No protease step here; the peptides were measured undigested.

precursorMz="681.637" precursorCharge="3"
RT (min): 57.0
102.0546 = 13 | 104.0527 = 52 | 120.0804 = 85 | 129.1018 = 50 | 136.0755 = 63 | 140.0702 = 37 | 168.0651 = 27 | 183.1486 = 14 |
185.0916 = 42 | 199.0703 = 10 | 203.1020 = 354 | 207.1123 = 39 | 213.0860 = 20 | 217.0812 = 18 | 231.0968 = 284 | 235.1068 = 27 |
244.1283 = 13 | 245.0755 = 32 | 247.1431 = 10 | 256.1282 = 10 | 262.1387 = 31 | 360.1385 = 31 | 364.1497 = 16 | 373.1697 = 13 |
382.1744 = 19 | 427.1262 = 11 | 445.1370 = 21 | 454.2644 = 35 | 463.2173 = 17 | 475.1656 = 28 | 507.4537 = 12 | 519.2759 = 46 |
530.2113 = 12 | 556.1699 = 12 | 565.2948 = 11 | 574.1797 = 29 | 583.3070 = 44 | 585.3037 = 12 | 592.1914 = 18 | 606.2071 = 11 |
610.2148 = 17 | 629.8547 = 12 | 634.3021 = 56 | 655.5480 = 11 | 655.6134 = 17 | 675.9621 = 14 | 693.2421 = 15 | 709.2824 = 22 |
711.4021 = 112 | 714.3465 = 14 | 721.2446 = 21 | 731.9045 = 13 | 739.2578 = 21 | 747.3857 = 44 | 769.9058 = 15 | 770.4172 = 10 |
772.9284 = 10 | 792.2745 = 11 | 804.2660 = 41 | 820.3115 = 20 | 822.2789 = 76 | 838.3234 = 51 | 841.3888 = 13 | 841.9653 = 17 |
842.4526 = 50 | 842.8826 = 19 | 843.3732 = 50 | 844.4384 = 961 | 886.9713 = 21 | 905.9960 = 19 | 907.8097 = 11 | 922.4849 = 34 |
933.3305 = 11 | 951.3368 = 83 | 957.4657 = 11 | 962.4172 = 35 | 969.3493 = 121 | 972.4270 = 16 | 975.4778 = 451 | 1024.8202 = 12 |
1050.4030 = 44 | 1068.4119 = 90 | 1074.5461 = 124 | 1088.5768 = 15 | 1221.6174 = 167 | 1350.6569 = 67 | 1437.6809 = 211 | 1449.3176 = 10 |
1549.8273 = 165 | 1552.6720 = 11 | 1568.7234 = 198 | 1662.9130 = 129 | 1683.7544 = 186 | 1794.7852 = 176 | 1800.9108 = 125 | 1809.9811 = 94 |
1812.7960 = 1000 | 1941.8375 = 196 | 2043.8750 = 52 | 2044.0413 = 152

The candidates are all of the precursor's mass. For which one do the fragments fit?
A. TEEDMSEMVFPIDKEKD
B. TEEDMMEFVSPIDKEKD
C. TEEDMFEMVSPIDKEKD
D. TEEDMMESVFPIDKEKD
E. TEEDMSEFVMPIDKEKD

E, sequence TEEDMSEFVMPIDKEKD.

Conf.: 99%
Fragment matches:
ion	m/z
immonium E	102.0546
immonium M	104.0527
immonium F	120.0804
internal SE-H2O	199.0703
a2+	203.1020
b2-H2O+	213.0860
internal SE	217.0812
b2+	231.0968
y2-H2O+	244.1283
internal ED	245.0755
internal FV	247.1431
y2+	262.1387
b3+	360.1385
internal SEF	364.1497
y3-H2O+	373.1697
internal PIDK	454.2644
internal SEFV	463.2173
b4+	475.1656
y4+	519.2759
internal PIDKE	583.3070
b5+	606.2071
y5+	634.3021
prec-NH3+++	675.9621
b6+	693.2421
internal PIDKEK	711.4021
y6+	747.3857
b7-H2O+	804.2660
b7+	822.2789
y7+	844.4384
b8-H2O+	951.3368
y8-H2O+	957.4657
y16-H2O++	962.4172
b8+	969.3493
y8+	975.4778
b9-H2O+	1050.4030
b9+	1068.4119
y9+	1074.5461
y10+	1221.6174
y11+	1350.6569
y12+	1437.6809
y13+	1568.7234
y14+	1683.7544
y15-H2O+	1794.7852
y15+	1812.7960
y16+	1941.8375